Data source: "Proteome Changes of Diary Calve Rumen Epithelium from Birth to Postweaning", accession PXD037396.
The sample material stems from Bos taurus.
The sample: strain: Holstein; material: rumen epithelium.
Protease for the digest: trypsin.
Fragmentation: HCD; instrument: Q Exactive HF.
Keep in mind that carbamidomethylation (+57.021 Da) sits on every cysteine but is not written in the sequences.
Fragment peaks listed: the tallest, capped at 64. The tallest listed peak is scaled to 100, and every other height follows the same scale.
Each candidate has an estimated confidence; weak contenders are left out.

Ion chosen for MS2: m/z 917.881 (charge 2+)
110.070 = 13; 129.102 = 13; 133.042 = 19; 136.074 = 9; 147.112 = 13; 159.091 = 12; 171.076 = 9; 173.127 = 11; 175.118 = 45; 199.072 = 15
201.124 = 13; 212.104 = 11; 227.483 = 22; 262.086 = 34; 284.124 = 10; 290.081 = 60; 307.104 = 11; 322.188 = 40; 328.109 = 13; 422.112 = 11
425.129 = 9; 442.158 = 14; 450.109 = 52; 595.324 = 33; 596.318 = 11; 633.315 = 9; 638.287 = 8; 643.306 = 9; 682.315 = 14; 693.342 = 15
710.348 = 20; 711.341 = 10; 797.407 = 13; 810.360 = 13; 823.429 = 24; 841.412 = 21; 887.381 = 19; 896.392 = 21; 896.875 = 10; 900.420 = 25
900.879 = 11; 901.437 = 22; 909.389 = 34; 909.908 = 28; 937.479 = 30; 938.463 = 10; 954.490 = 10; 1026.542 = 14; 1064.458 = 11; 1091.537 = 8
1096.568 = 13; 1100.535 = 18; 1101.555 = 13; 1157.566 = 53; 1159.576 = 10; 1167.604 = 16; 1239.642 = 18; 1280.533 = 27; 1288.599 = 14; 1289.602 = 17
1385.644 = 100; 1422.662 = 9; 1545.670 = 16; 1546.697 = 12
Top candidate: CECPMGYNLDYTGVR
Estimated probability: 0.99
Modifications: only the fixed ones; Elemental formula: C76H115N21O26S3; Calculated monoisotopic mass: 1833.7484 Da; Matched intensity: 45%; Residues whose order the peaks leave open: C1-E2, Y11-V14
Fragment ions:
- 1385.644: y12
- 290.081: b2
- 1157.566: y10
- 450.109: b3
- 175.118: y1
- 262.086: a2
- 595.324: y5
- 937.479: y8
- 823.429: y7
- 710.348: y6
- 133.042: a1
- 1100.535: y9
- 1289.602: y11 iso1
- 1545.670: y13
- 693.342: y12²⁺
- 1288.599: y11
- 422.112: a3
- 136.074: Y immonium